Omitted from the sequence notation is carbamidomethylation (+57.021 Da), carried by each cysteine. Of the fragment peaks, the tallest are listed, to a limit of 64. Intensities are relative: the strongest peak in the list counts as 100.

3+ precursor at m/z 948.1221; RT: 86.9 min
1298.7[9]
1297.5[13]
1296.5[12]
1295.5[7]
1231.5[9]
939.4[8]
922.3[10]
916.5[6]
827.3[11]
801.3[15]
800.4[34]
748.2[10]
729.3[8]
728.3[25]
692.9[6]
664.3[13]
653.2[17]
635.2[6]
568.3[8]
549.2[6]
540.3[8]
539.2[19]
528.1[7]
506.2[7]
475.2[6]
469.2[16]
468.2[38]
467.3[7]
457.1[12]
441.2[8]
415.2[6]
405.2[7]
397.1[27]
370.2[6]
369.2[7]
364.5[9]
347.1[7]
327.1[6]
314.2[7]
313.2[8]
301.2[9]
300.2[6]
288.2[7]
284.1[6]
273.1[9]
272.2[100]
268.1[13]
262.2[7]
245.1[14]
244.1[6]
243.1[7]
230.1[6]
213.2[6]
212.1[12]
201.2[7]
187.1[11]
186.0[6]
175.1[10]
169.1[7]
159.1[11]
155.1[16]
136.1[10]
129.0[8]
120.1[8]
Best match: [+26.0157]-AGIEAANFPFCTIEPNTGVVPM[+15.9949]PDPR (prob. 90%)
Mods: an acetaldehyde adduct on the N-terminus and oxidation on M22 | Share of listed intensity explained: 51% | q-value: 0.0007 | Neutral mass: 2841.344 Da | Residues the ladder does not order: A1-G2, P9-E14, P15-V19, P21-D24
Peaks accounted for: 120.1 -> imm F | 155.1 -> b2 | 175.1 -> y1 | 268.1 -> b3 | 272.2 -> y2 | 397.1 -> b4 | 467.3 -> y4-NH3 | 468.2 -> b5 | 469.2 -> b5 isotope | 539.2 -> b6 | 540.3 -> b6 isotope | 635.2 -> b7-H2O | 653.2 -> b7 | 728.3 -> y6 | 729.3 -> y6 isotope | 800.4 -> b8 | 801.3 -> b8 isotope | 827.3 -> y7 | 1295.5 -> y12

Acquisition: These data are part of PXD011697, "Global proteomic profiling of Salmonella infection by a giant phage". Sample: Salmonella phage SPN3US. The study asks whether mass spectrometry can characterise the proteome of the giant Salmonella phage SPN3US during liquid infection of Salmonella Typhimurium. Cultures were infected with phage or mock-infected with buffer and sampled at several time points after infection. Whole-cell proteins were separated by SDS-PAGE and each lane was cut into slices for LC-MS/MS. enzyme=trypsin. Acquisition was done on Orbitrap Fusion Lumos. Fragment m/z values are accurate only to about 0.5.